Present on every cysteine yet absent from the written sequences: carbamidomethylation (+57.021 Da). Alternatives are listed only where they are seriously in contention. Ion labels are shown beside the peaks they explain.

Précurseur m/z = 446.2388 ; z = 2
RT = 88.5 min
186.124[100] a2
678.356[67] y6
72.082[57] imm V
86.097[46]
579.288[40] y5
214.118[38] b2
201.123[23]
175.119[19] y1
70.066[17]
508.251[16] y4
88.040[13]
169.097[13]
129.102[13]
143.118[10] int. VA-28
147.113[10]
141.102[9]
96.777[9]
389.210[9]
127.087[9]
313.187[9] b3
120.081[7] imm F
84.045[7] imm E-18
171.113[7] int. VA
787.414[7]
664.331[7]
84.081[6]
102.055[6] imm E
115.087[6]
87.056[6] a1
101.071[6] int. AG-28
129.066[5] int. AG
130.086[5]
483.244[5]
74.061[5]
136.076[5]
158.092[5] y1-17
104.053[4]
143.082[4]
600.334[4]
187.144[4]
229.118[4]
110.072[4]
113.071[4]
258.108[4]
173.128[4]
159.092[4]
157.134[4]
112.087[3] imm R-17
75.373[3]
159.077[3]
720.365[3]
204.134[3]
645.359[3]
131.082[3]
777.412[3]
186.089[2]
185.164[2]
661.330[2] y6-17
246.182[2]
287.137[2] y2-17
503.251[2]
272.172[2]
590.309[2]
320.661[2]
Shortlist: {"NVVAGFER": "99%"}
PTMs: none; Elemental formula: C39H62N12O12; Calculated monoisotopic mass: 890.4610 Da; Mass error: +2.3 ppm; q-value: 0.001; Order not shown by the fragments: N1-V2, G5-E7

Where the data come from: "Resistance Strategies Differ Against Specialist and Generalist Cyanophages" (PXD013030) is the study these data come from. Experimental condition: organism: Synechococcus; treatment: cyanophage infection. Cleaved with trypsin. Run on Q Exactive, fragmented with HCD.